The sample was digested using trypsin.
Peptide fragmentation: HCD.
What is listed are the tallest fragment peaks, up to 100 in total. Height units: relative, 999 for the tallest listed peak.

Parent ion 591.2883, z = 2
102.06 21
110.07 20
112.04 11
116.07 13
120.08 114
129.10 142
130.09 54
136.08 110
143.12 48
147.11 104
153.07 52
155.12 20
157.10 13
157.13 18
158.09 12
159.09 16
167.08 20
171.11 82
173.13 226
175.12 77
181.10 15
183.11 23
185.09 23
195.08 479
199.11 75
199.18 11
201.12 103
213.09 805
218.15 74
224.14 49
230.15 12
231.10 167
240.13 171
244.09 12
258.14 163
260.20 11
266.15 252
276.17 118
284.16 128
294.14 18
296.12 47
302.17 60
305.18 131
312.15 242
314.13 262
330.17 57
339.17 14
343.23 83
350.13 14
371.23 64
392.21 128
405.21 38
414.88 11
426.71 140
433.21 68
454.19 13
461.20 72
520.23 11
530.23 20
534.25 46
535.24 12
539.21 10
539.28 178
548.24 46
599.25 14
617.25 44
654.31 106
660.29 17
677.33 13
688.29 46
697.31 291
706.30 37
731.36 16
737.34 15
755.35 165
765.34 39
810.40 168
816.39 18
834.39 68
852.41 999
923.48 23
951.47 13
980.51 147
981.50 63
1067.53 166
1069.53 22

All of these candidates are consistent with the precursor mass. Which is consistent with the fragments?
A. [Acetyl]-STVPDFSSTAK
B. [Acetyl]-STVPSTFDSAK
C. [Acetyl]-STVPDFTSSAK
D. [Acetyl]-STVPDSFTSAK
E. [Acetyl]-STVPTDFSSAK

E ([Acetyl]-STVPTDFSSAK). Matched b and y ions per candidate: 8 for A, 9 for B, 10 for C, 9 for D and 12 for E.

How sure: 99%
Ions assigned:
102.06 a1
120.08 imm(F)
129.10 y1-H2O
130.09 y1-NH3
147.11 y1
171.11 internal PT-CO
181.10 internal PT-H2O
199.11 internal PT
201.12 y2-NH3
213.09 b2-H2O
218.15 y2
231.10 b2
296.12 internal PTD-H2O
302.17 a3
305.18 y3
312.15 b3-H2O
314.13 internal PTD
330.17 b3
350.13 internal DFS
392.21 y4
426.71 y8++
461.20 internal PTDF
539.28 y5
548.24 internal PTDFS
654.31 y6
737.34 y7-H2O
755.35 y7
834.39 y8-H2O
852.41 y8
951.47 y9